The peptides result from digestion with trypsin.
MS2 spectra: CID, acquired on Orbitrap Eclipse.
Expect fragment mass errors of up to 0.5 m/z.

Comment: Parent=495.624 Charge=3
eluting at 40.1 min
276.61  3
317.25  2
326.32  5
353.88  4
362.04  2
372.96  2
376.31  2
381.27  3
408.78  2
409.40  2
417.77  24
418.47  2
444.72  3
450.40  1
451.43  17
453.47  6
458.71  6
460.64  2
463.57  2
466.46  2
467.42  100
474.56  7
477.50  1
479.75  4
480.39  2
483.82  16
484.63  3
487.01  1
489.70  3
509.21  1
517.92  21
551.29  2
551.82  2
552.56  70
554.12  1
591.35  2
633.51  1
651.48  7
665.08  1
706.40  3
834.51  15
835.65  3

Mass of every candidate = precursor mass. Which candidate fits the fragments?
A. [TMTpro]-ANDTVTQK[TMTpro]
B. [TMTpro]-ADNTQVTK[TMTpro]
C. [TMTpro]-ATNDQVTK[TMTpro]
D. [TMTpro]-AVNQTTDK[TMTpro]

C
Count the b and y ions that match: 3 for A, 8 for B, 10 for C and 2 for D.

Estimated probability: 99%
Peaks accounted for: y3++ (326.32) | b4++ (353.88) | y4-H2O++ (381.27) | b5++ (417.77) | y1 (451.43) | b6++ (467.42) | b7++ (517.92) | y2 (552.56) | b3 (591.35) | y3 (651.48) | b4 (706.40) | b5 (834.51) | b5 M+1 (835.65)